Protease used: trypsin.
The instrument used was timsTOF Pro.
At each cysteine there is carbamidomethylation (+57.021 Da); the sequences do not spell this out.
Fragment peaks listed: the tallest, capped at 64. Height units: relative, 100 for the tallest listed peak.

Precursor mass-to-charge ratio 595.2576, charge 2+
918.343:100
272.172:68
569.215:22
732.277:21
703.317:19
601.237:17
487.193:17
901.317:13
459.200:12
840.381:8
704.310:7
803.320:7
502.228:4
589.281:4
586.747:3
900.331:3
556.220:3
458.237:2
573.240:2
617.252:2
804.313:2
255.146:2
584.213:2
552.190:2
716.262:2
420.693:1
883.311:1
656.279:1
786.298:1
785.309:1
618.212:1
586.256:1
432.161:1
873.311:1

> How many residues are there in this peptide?
Residue count: 10.

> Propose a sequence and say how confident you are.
{"GEYHNMADPR": 0.99}

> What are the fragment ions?
918.343 is b8; 272.172 is y2; 732.277 is b6; 703.317 is y6; 601.237 is b5; 487.193 is b4; 901.317 is b8-NH3; 459.200 is a4; 840.381 is y7; 803.320 is b7; 502.228 is y8(2+); 589.281 is y5; 586.747 is p-NH3(2+); 900.331 is b8-H2O; 458.237 is y4; 573.240 is a5; 255.146 is y2-NH3; 584.213 is b5-NH3; 420.693 is y7(2+); 785.309 is b7-H2O; 586.256 is p-H2O(2+)

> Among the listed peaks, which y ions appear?
y2, y4, y5, y6, y7 and y8.

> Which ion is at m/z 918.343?
The ion b8 accounts for m/z 918.343: the first 8 residues (GEYHNMAD), charge 1+.